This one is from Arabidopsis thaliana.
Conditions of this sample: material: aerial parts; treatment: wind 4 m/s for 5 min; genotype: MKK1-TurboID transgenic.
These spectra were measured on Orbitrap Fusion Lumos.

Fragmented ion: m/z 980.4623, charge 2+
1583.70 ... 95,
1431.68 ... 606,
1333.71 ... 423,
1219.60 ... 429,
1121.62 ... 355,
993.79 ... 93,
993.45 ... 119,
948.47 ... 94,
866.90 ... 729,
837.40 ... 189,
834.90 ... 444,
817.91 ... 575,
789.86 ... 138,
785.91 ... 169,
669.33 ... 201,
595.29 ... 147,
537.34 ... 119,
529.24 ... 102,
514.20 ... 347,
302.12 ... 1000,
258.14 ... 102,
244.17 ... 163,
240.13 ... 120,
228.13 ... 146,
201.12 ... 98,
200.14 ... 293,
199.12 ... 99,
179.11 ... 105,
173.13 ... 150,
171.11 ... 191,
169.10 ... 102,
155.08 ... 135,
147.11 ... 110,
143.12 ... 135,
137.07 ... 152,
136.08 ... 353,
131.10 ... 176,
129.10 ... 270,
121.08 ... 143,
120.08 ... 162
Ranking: none found
Neutral mass: 1958.910 Da